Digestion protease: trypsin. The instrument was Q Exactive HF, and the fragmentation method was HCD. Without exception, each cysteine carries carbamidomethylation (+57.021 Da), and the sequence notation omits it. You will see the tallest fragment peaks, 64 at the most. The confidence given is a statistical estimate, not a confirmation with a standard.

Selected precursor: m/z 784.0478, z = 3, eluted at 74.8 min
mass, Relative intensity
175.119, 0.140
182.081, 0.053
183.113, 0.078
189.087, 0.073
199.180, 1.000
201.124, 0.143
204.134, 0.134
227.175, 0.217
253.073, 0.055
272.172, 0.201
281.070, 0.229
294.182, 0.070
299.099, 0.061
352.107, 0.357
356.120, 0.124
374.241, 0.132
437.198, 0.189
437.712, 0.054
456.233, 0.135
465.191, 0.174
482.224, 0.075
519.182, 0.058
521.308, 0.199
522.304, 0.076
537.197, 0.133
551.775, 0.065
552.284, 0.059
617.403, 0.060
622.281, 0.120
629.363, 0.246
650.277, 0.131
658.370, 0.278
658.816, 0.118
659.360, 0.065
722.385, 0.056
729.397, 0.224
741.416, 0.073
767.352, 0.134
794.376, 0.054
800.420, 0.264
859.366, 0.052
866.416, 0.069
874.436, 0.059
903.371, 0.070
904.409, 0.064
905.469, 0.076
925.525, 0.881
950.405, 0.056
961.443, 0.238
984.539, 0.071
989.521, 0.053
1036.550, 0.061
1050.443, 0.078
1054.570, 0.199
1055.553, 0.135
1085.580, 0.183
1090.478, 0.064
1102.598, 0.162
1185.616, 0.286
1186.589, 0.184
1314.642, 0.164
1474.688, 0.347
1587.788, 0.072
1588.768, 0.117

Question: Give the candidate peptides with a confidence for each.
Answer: IIDGGSGYLCEMEPVAHFGLGK [99%]

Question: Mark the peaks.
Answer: 204.134 = y2; 374.241 = y4; 521.308 = y5; 658.370 = y6; 729.397 = y7; 925.525 = y9; 1054.570 = y10; 1185.616 = y11; 1314.642 = y12; 1474.688 = y13; 1587.788 = y14; 794.376 = y14++; 227.175 = b2; 1036.550 = y10-H2O; 199.180 = a2